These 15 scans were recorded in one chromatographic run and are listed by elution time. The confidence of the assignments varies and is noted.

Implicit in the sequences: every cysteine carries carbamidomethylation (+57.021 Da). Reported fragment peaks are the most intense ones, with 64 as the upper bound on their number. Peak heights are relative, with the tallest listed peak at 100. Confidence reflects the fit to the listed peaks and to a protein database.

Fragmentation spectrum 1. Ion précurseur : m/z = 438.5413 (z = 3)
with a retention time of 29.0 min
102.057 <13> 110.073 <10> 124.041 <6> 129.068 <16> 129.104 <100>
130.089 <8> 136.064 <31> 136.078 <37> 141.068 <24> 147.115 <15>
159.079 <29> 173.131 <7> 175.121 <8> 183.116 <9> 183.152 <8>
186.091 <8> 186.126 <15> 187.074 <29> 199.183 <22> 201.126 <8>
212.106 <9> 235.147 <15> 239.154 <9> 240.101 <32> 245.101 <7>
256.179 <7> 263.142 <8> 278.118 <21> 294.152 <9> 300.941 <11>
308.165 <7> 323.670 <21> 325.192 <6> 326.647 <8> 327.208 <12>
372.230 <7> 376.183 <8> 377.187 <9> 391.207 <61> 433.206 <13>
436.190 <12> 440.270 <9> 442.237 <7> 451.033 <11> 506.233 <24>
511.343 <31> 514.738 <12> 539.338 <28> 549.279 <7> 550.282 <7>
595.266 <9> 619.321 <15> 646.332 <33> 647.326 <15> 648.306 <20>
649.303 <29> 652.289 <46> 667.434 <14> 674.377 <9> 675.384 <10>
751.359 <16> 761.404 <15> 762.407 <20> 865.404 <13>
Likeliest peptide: GEVYNVGGHN[Ammonia-loss]ER (70%)
Observed mass: 1312.602 Da
Peak annotations: 175.121 = y1 | 595.266 = y5 | 652.289 = y6 | 326.647 = y6++ | 751.359 = y7 | 376.183 = y7++ | 865.404 = y8 | 433.206 = y8++ | 514.738 = y9++ | 187.074 = b2 | 159.079 = a2 | 377.187 = VYN internal | 506.233 = EVYN internal | 102.057 = imm(E) | 110.073 = imm(H) | 136.078 = imm(Y)

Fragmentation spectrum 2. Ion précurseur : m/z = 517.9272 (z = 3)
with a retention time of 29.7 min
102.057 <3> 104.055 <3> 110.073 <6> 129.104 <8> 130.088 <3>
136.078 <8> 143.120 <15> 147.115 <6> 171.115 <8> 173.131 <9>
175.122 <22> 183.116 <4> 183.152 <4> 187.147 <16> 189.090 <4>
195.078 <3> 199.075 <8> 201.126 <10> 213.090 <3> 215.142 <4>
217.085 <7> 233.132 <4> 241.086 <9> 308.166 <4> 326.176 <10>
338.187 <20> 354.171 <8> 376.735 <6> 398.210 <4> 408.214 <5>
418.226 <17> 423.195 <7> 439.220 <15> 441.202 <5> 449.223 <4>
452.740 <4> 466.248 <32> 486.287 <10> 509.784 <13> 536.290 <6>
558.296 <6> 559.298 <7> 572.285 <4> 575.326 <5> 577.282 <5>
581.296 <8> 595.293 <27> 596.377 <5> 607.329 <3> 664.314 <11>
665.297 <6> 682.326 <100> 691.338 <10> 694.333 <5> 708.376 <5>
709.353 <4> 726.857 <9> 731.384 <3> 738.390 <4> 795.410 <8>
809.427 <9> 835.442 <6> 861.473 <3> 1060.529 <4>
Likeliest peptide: VAGYTGGHTTAPTYR (99%)
Modifications: none
Precursor mass error: +7.7 ppm
Matched intensity: 23%
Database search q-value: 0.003
Protein's organism: Carnobacterium divergens
Observed mass: 1550.760 Da
Peak annotations: 175.122 = y1 | 338.187 = y2 | 536.290 = y4 | 607.329 = y5 | 708.376 = y6 | 809.427 = y7 | 1060.529 = y10 | 581.296 = y11++ | 691.338 = y13++ | 726.857 = y14++ | 171.115 = b2 | 572.285 = y11-H2O++ | 143.120 = a2 | 110.073 = imm(H) | 136.078 = imm(Y)

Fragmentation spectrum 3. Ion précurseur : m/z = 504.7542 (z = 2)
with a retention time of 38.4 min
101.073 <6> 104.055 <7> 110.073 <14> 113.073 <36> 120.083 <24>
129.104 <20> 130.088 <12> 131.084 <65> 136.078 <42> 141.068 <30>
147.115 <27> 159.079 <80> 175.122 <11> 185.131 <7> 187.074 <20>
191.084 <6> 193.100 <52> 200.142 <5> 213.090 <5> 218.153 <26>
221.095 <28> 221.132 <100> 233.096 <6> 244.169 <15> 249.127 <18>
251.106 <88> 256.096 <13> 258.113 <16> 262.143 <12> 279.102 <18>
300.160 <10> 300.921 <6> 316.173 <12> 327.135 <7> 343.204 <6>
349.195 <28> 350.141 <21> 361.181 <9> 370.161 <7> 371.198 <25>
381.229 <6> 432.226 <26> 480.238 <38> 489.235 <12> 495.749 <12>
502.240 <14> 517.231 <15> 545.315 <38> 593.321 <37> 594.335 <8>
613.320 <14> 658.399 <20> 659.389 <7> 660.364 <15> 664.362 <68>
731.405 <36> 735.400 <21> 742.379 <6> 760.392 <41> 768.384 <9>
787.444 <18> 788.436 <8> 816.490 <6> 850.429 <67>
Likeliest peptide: GTN[Deamidated]AALMMAK (99%)
Modifications: deamidation on N3
Precursor mass error: +15.7 ppm
Matched intensity: 42%
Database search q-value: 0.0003
Observed mass: 1007.494 Da
Peak annotations: 147.115 = y1 | 218.153 = y2 | 349.195 = y3 | 480.238 = y4 | 593.321 = y5 | 664.362 = y6 | 735.400 = y7 | 850.429 = y8 | 159.079 = b2 | 129.104 = y1-H2O | 130.088 = y1-NH3 | 200.142 = y2-H2O | 141.068 = b2-H2O | 256.096 = b3-H2O | 327.135 = b4-H2O | 131.084 = a2 | 495.749 = parent-H2O++ | 258.113 = N[Deamidated]AA internal | 316.173 = ALM internal | 371.198 = N[Deamidated]AAL internal | 104.055 = imm(M)

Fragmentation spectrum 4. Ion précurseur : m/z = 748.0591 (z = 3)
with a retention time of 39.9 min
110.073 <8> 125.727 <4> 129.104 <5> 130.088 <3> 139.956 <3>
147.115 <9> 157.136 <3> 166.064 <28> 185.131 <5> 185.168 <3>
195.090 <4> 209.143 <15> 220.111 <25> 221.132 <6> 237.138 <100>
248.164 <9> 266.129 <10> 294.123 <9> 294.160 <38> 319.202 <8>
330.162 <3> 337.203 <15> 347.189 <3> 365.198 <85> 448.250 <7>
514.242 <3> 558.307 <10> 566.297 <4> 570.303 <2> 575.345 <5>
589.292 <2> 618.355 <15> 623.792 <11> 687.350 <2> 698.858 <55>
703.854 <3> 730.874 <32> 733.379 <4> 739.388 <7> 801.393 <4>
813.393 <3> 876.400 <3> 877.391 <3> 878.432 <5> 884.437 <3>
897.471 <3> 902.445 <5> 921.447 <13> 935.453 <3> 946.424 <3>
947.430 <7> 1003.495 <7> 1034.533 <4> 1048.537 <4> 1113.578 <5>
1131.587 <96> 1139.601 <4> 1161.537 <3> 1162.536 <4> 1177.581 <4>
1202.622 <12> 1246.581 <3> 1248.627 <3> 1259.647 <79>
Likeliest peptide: IVTNHQGFIEVTTNEPQGTR selected as M+1 (90%)
Modifications: none
Matched intensity: 7%
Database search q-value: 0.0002
Observed mass: 2241.155 Da (M+1 peak)
Peak annotations: 558.307 = y5 | 687.350 = y6 | 801.393 = y7 | 902.445 = y8 | 1003.495 = y9 | 347.189 = b6++ | 897.471 = b8 | 1139.601 = b10 | 570.303 = b10++ | 884.437 = y8-H2O | 733.379 = b7-NH3 | 185.168 = a2 | 110.073 = imm(H)

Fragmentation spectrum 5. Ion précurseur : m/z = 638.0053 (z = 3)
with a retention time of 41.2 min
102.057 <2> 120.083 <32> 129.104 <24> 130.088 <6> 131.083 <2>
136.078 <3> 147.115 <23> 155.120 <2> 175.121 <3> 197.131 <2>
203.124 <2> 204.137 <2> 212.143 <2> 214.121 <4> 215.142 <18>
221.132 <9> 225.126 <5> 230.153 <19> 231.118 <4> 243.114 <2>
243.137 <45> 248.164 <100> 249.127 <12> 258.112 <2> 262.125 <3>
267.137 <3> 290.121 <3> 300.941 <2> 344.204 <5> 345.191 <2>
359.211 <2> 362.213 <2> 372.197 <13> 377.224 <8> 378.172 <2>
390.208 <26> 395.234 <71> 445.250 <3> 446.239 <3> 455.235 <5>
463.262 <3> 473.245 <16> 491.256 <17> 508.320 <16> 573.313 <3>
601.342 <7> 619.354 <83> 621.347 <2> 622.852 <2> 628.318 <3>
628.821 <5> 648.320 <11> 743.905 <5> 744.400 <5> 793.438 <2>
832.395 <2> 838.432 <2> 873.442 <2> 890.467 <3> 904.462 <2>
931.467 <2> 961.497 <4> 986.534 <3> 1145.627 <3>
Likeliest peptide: NET[Dehydrated]VGNAVALANKPNFDR (25%); NE[Dehydrated]TVGNAVALANKPNFDR (15%)
Positional isomers that this scan does not fully resolve.
Observed mass: 1910.994 Da
Peak annotations, taking the likeliest candidate: 175.121 = y1 | 648.320 = y5 | 961.497 = y8 | 1145.627 = y10 | 573.313 = y10++ | 622.852 = y11++ | 743.905 = y14++ | 793.438 = y15++ | 838.432 = b9 | 873.442 = y7-NH3 | 890.467 = y17-H2O++ | 102.057 = imm(E) | 120.083 = imm(F)

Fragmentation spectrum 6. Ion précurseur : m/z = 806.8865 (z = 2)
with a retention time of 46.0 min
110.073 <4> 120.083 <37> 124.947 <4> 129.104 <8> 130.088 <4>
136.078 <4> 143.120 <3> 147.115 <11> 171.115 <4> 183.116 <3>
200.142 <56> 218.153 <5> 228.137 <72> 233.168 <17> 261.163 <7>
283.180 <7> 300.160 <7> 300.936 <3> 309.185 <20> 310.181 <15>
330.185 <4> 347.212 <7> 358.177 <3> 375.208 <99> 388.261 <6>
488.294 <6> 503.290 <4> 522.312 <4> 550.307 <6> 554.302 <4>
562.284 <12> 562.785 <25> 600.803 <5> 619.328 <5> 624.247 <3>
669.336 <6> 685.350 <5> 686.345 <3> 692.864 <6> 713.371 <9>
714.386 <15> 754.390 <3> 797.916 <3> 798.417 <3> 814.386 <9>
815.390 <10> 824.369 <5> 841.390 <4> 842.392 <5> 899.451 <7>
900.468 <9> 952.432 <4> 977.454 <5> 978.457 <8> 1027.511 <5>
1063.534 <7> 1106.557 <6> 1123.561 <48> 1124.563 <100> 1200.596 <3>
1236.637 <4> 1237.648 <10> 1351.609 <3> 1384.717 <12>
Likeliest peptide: no reliable match
Observed mass: 1611.758 Da

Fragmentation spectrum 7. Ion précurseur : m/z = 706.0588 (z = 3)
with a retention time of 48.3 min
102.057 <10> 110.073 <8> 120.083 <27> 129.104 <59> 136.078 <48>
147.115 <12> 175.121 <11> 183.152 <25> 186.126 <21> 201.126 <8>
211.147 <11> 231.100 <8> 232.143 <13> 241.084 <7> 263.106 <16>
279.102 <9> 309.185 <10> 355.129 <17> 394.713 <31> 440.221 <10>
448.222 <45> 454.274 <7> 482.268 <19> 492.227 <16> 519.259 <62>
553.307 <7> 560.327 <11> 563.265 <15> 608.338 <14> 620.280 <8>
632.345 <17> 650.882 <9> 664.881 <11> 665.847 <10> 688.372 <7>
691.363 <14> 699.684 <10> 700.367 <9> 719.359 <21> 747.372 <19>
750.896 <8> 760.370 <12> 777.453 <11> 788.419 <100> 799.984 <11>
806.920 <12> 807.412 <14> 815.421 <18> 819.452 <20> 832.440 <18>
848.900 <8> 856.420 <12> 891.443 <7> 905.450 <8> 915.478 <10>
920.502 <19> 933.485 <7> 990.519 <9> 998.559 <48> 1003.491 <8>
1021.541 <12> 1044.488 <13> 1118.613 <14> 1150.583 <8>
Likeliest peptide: LN[Ammonia-loss]GSHAGVLTGKPIPMGGSLAR (70%)
Observed mass: 2115.155 Da
Peak annotations: 175.121 = y1 | 560.327 = y6 | 691.363 = y7 | 788.419 = y8 | 394.713 = y8++ | 998.559 = y10 | 777.453 = y16++ | 492.227 = b5 | 563.265 = b6 | 620.280 = b7 | 719.359 = b8 | 832.440 = b9 | 933.485 = b10 | 990.519 = b11 | 1118.613 = b12 | 608.338 = b13++ | 664.881 = b14++ | 815.421 = b9-NH3 | 915.478 = b10-H2O | 110.073 = imm(H)

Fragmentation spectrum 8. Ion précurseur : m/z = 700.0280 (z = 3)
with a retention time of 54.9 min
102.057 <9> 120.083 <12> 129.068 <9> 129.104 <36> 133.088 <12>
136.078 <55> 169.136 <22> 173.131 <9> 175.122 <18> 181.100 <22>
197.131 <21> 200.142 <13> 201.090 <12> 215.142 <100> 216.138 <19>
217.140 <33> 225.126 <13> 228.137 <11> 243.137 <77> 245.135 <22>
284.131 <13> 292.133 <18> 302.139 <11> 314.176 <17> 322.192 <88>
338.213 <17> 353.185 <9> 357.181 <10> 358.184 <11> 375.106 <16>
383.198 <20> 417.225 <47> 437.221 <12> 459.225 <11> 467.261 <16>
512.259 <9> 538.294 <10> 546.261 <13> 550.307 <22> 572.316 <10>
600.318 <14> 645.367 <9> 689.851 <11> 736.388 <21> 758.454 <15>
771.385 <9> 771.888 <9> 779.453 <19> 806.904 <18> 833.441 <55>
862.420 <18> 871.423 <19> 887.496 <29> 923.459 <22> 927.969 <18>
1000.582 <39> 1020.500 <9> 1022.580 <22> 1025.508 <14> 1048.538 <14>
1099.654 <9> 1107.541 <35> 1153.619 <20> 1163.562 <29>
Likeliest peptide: EIIEAYSKN[Deamidated]GGTPWLDFR selected as M+1 (90%)
Modifications: deamidation on N9
Matched intensity: 54%
Protein's organism: Carnobacterium divergens
Observed mass: 2097.062 Da (M+1 peak)
Peak annotations: 175.122 = y1 | 322.192 = y2 | 437.221 = y3 | 550.307 = y4 | 736.388 = y5 | 833.441 = y6 | 417.225 = y6++ | 1048.538 = y9 | 689.851 = y12++ | 771.385 = y13++ | 806.904 = y14++ | 871.423 = y15++ | 927.969 = y16++ | 243.137 = b2 | 862.420 = y15-H2O++ | 225.126 = b2-H2O | 338.213 = b3-H2O | 467.261 = b4-H2O | 538.294 = b5-H2O | 102.057 = a1 | 215.142 = a2 | 201.090 = EA internal | 216.138 = SK internal | 314.176 = IEA internal | 512.259 = PWLD internal | 120.083 = imm(F) | 136.078 = imm(Y) | 771.888 = y13++ 13C

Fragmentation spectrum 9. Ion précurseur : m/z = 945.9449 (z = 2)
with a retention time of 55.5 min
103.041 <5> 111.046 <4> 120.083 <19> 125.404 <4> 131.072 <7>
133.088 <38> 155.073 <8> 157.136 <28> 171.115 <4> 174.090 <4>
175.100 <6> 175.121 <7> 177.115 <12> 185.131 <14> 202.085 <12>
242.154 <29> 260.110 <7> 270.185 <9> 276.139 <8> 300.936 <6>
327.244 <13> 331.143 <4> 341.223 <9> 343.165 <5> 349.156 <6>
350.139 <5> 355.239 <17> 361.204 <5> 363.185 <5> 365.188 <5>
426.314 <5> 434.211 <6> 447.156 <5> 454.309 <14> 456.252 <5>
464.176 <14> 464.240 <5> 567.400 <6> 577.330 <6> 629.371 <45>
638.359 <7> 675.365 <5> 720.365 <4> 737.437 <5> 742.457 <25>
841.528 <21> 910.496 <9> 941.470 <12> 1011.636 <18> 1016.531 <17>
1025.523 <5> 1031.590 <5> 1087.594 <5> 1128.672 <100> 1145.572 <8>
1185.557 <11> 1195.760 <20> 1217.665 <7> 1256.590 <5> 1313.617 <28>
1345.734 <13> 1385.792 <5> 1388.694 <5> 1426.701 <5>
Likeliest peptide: NSFDIGACDGYIITGMR selected as M+1 (99%)
Modifications: only the fixed ones
Matched intensity: 17%
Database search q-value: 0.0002
Observed mass: 1889.875 Da (M+1 peak)
Peak annotations: 175.121 = y1 | 363.185 = y3 | 464.240 = y4 | 910.496 = y8 | 1025.523 = y9 | 1185.557 = y10 | 1256.590 = y11 | 1313.617 = y12 | 1426.701 = y13 | 202.085 = b2 | 349.156 = b3 | 331.143 = b3-H2O | 447.156 = b4-NH3 | 174.090 = a2 | 120.083 = imm(F)

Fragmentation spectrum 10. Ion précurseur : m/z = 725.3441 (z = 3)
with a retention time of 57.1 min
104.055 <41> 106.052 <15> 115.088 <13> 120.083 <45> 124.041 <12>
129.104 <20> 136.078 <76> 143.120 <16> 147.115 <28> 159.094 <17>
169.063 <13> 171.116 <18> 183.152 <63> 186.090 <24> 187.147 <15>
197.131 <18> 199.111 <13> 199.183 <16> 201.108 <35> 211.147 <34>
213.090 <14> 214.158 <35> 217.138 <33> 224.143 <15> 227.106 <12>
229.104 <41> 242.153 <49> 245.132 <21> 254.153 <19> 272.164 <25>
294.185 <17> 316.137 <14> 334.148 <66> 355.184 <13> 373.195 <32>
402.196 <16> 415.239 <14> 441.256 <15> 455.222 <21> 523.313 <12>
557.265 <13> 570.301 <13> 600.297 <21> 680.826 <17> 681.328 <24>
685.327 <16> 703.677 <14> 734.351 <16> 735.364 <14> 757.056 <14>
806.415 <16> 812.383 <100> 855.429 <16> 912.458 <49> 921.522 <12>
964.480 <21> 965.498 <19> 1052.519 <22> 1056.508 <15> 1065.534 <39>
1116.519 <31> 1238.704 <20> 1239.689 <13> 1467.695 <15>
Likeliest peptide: MNRPTPDPFGM[Oxidation]GGLDEFFK selected as M+2 (99%)
Modifications: oxidation on M11
Matched intensity: 34%
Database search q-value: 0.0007
Protein's organism: Carnobacterium divergens
Observed mass: 2173.010 Da (M+2 peak)
Peak annotations: 147.115 = y1 | 294.185 = y2 | 441.256 = y3 | 570.301 = y4 | 685.327 = y5 | 855.429 = y7 | 912.458 = y8 | 1116.519 = y10 | 680.826 = y12++ | 402.196 = b3 | 600.297 = b5 | 812.383 = b7 | 455.222 = b8++ | 1056.508 = b9 | 557.265 = b10++ | 129.104 = y1-H2O | 1052.519 = y10-CH4SO | 104.055 = imm(M) | 120.083 = imm(F) | 681.328 = y12++ 13C

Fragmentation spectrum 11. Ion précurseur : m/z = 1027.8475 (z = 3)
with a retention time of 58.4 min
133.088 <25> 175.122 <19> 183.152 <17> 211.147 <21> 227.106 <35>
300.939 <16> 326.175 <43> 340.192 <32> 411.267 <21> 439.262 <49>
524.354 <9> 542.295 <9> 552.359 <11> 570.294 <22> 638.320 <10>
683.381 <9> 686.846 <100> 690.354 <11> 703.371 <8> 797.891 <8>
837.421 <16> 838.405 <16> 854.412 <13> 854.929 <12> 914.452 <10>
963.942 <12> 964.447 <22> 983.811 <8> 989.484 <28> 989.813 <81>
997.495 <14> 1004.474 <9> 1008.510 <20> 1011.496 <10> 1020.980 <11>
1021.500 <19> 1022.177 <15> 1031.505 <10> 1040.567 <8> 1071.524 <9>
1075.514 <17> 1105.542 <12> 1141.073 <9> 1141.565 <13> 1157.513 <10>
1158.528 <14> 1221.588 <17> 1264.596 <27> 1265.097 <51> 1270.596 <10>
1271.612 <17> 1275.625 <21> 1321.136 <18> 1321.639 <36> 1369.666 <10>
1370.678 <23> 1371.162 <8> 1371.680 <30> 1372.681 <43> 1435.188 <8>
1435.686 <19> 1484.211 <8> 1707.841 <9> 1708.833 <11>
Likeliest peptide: IPEVLSCAGLLHDMGN[Deamidated]PPFGHFGEESIR selected as M+1 (45%); IPEVLSCAGLLHDMGNPPFGHFGEESIR selected as M+2 (45%)
A deamidated peptide is hard to tell from a heavier isotope of the unmodified one.
Observed mass: 3080.521 Da (M+1 peak)
Peak annotations, taking the likeliest candidate: 175.122 = y1 | 690.354 = y6 | 837.421 = y7 | 1031.505 = y9 | 1275.625 = y11 | 638.320 = y11++ | 1372.681 = y12 | 686.846 = y12++ | 1020.980 = y18++ | 1265.097 = y23++ | 1321.639 = y24++ | 1371.162 = y25++ | 1435.686 = y26++ | 1484.211 = y27++ | 989.813 = y27+++ | 211.147 = b2 | 340.192 = b3 | 439.262 = b4 | 1040.567 = b10 | 703.371 = b13++ | 1708.833 = b16 | 183.152 = a2 | 411.267 = a4 | 1021.500 = parent-H2O+++ | 326.175 = PEV internal

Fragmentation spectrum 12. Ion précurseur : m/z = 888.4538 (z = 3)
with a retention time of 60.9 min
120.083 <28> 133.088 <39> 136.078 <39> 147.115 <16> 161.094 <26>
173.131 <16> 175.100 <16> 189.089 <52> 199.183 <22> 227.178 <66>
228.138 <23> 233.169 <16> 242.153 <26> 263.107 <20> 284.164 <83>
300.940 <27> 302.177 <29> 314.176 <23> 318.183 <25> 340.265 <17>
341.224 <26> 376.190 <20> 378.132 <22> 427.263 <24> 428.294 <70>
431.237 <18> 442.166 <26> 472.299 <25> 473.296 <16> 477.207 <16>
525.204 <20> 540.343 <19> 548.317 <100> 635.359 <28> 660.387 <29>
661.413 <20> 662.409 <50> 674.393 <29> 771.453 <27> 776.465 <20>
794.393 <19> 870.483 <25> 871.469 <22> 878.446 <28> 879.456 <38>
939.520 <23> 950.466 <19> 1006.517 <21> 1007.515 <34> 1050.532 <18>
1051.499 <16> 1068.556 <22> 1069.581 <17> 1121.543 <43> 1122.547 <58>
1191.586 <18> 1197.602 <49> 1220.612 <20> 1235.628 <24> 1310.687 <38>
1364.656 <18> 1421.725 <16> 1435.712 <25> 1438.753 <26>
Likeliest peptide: TSIFDFDVADIQIEEYNPHPAIK selected as M+1 (90%)
Modifications: none
Matched intensity: 42%
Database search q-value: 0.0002
Protein's organism: Carnobacterium divergens
Observed mass: 2662.340 Da (M+1 peak)
Peak annotations: 147.115 = y1 | 428.294 = y4 | 662.409 = y6 | 776.465 = y7 | 939.520 = y8 | 1068.556 = y9 | 1197.602 = y10 | 1310.687 = y11 | 1438.753 = y12 | 189.089 = b2 | 302.177 = b3 | 548.317 = y5-NH3 | 1421.725 = y12-NH3 | 284.164 = b3-H2O | 431.237 = b4-H2O | 161.094 = a2 | 376.190 = IFD internal | 378.132 = DFD internal | 477.207 = DFDV internal | 525.204 = FDFD internal | 120.083 = imm(F) | 136.078 = imm(Y)

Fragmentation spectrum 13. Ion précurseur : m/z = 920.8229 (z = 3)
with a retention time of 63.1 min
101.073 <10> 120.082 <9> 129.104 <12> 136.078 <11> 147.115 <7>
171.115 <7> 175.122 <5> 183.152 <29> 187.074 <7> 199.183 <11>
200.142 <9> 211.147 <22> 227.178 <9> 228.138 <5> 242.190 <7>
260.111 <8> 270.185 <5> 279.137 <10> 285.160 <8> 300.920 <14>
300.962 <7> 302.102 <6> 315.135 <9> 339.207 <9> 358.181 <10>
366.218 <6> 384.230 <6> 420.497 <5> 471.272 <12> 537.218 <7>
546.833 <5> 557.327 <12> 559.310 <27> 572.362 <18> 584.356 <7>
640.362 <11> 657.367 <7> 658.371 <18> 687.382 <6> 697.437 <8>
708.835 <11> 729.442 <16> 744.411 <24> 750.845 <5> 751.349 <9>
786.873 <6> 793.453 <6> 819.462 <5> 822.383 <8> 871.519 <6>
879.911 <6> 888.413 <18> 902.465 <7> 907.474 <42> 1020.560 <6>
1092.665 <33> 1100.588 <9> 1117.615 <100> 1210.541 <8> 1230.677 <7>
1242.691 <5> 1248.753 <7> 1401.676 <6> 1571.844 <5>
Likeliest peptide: LIPLM[Oxidation]ITNGMDGEQLPIYGDGLNIR selected as M+1 (70%); LIPLM[Oxidation]ITN[Deamidated]GMDGEQLPIYGDGLNIR (25%)
A deamidated peptide is hard to tell from a heavier isotope of the unmodified one.
Protein's organism: Carnobacterium divergens
Observed mass: 2759.447 Da (M+1 peak)
Peak annotations, taking the likeliest candidate: 175.122 = y1 | 572.362 = y5 | 687.382 = y6 | 744.411 = y7 | 907.474 = y8 | 1020.560 = y9 | 1117.615 = y10 | 559.310 = y10++ | 227.178 = b2 | 584.356 = b5 | 697.437 = b6 | 1100.588 = b10 | 1401.676 = b13 | 199.183 = a2 | 285.160 = GLN internal | 302.102 = DGE internal | 315.135 = GEQ internal | 339.207 = QLP internal | 358.181 = PLM[Oxidation] internal | 471.272 = IPLM[Oxidation] internal | 101.073 = imm(Q) | 136.078 = imm(Y)

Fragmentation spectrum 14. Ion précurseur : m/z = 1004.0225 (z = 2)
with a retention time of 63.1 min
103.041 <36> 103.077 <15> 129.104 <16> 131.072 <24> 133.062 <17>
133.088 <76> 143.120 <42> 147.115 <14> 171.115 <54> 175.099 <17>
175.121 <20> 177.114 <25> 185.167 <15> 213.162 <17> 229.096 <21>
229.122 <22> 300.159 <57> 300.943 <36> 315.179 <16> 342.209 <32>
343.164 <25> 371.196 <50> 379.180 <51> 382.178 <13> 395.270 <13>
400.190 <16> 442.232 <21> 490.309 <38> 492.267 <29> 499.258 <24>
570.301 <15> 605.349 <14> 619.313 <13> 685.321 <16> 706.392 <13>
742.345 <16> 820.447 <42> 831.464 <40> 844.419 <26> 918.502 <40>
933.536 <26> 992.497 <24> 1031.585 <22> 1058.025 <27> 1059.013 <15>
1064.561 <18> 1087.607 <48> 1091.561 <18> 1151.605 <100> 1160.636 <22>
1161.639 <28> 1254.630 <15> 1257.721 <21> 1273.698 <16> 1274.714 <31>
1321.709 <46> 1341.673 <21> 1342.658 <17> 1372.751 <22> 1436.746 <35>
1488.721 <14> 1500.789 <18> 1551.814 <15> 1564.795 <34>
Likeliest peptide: AVEAAGADGISMINTLLGM[Oxidation]R selected as M+1 (99%)
Modifications: oxidation on M19
Matched intensity: 48%
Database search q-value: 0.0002
Protein's organism: Carnobacterium divergens
Observed mass: 2006.030 Da (M+1 peak)
Peak annotations: 175.121 = y1 | 379.180 = y3 | 492.267 = y4 | 605.349 = y5 | 706.392 = y6 | 820.447 = y7 | 933.536 = y8 | 1064.561 = y9 | 1151.605 = y10 | 1321.709 = y12 | 1436.746 = y13 | 1564.795 = y15 | 171.115 = b2 | 300.159 = b3 | 371.196 = b4 | 442.232 = b5 | 499.258 = b6 | 570.301 = b7 | 685.321 = b8 | 742.345 = b9 | 315.179 = y3-CH4SO | 1087.607 = y10-CH4SO | 1257.721 = y12-CH4SO | 143.120 = a2 | 229.122 = VE internal

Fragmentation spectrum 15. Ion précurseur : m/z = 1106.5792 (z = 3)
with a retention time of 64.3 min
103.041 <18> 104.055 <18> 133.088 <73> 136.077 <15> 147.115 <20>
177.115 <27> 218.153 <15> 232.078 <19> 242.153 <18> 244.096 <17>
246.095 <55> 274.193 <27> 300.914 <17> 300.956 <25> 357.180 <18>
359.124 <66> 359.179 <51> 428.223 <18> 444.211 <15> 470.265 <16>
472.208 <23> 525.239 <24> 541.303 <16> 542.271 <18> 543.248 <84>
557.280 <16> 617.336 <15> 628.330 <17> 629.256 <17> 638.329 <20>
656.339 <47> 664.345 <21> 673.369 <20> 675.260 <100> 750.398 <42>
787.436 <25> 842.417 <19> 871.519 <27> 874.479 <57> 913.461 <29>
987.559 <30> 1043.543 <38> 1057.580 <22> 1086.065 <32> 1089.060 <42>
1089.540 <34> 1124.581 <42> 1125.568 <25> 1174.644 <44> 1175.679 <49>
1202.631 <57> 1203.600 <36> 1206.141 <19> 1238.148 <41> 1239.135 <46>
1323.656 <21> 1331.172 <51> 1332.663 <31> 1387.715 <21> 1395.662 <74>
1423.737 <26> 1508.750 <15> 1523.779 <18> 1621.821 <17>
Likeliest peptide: DAGDIALWAGVAGGAEQIIIPEKDFDM[Oxidation]AEVAK selected as M+1 (90%)
Modifications: oxidation on M27
Matched intensity: 40%
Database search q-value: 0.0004
Protein's organism: Carnobacterium divergens
Observed mass: 3316.716 Da (M+1 peak)
Peak annotations: 147.115 = y1 | 218.153 = y2 | 664.345 = y6 | 1395.662 = y12 | 1508.750 = y13 | 1621.821 = y14 | 1089.060 = y20++ | 1124.581 = y21++ | 1202.631 = y23++ | 1238.148 = y24++ | 1331.172 = y25++ | 1387.715 = y26++ | 244.096 = b3 | 359.124 = b4 | 472.208 = b5 | 543.248 = b6 | 656.339 = b7 | 842.417 = b8 | 913.461 = b9 | 1206.141 = y24-CH4SO++ | 525.239 = b6-H2O | 638.329 = b7-H2O | 444.211 = a5 | 357.180 = AGDI internal | 104.055 = imm(M)

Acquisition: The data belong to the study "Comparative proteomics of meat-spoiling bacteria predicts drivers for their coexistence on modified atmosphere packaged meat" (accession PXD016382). Sample details: material: bacterial cells; medium: meat simulation medium; time: exponential growth phase. The peptides come from proteins digested with trypsin. Note that the data were acquired on Q Exactive HF-X with HCD fragmentation.